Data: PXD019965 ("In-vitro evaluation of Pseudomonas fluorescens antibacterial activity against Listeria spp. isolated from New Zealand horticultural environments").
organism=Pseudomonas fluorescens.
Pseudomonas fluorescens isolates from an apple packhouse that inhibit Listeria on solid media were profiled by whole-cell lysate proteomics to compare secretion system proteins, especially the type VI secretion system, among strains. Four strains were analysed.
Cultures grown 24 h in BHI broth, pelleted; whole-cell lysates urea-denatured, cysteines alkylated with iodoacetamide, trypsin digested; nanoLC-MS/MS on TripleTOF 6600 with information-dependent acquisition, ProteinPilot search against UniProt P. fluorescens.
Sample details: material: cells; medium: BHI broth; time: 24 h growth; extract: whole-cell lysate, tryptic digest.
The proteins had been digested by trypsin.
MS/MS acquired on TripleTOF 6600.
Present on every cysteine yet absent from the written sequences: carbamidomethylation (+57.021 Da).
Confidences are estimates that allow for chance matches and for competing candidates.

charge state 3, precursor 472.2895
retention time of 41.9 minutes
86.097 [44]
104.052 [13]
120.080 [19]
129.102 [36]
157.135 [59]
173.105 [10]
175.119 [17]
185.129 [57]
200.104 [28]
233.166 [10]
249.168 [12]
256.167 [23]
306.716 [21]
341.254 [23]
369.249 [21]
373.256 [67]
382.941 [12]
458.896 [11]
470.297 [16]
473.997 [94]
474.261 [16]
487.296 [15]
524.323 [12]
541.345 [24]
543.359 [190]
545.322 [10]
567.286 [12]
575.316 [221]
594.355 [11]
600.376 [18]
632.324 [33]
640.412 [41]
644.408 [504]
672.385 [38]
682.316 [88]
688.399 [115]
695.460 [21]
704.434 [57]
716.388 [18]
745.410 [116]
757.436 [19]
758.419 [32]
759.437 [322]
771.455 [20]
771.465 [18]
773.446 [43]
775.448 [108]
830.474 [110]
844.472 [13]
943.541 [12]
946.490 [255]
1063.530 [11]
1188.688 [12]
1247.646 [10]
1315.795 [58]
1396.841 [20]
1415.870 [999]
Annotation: y6+ 644.408, y5+ 543.359, y7+ 775.448, y3+ 373.256, y12+ 1315.795, b6+ 640.412, y7-NH3+ 758.419, b5+ 541.345, internal AVVV 369.249, b7+ 771.455, y7-H2O+ 757.436, y1+ 175.119, imm. M 104.052, b9+ 943.541, b5-NH3+ 524.323, y11++ 594.355
Likeliest peptide: VKKGQVMTAVVVR (99%)
Elemental formula: C62H115N19O16S
Monoisotopic mass: 1413.8490 Da
Precursor mass error: -1.6 ppm
Share of listed intensity explained: 27%
Protein match: Large ribosomal subunit protein uL14 (rplN, Q3K5Z8)
Protein positions: 52-64
Organism: Pseudomonas fluorescens
Precursor neutral mass: 1413.847 Da